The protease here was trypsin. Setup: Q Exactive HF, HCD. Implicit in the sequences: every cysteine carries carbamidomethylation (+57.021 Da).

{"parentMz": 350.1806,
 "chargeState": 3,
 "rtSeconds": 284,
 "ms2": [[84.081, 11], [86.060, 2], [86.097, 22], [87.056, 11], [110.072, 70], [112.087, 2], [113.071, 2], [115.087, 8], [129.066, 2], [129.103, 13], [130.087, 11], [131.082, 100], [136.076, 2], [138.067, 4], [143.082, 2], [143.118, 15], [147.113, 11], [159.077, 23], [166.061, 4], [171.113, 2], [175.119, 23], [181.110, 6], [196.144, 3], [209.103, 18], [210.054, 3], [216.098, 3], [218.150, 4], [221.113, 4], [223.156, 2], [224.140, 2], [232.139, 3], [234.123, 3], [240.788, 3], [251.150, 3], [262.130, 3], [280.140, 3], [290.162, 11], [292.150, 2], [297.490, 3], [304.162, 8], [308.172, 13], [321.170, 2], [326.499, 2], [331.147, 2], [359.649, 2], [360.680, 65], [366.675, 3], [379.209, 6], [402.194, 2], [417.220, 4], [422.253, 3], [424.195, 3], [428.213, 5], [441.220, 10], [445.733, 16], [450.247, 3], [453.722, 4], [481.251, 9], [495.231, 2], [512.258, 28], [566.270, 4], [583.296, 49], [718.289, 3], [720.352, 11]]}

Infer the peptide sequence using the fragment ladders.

In neutral form, the 3+ precursor at m/z 350.1806 has a mass of 1047.520 Da.

y ions: C-terminus first, starting mass water plus a proton (19.018):
y1 175.119: +156.101 = R
y2 304.162: +129.043 = E
y3 441.220: +137.058 = H
y4 512.258: +71.038 = A
y5 583.296: +71.038 = A
y6 720.352: +137.056 = H
MH+ minus the last y ion: 328.18 = a gap, not read here

From a start of one proton (1.007), the b ions read from the N-terminal end:
b2 159.077: +158.070 = a gap that may be A + S, or G + T (this step gives no order)
b3 216.098: +57.021 = G

Between the cleavages of b 216.098 and y 720.352, by the precursor mass: 113.08 = L/I

So far the sequence reads [158.070 Da]GLHAAHER, with masses in place of the unread parts. L stands for leucine or isoleucine, which have the same mass.

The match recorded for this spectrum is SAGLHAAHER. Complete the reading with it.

158.070 = SA (calculated 158.069)
The peptide's calculated mass is 1047.521 Da.

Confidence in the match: 99%
Marked peaks:
- y1, 175.119
- y2, 304.162
- y3, 441.220
- y3++, 221.113
- y4, 512.258
- y5, 583.296
- y5++, 292.150
- y6, 720.352
- y6++, 360.680
- y7++, 417.220
- y8++, 445.733
- y8+++, 297.490
- y9++, 481.251
- y9+++, 321.170
- b2, 159.077
- b3, 216.098
- y3-NH3, 424.195
- y4-NH3, 495.231
- y5-NH3, 566.270
- a2, 131.082
- internal AA-CO, 115.087
- internal AG, 129.066
- internal AA, 143.082
- internal GL-CO, 143.118
- internal GL, 171.113
- internal HA-CO, 181.110
- internal HA, 209.103
- internal LH-CO, 223.156
- internal LH, 251.150
- internal HAA, 280.140
- internal GLH, 308.172
- internal AGLH, 379.209
- imm. L/I, 86.097
- imm. H, 110.072
- imm. R-NH3, 112.087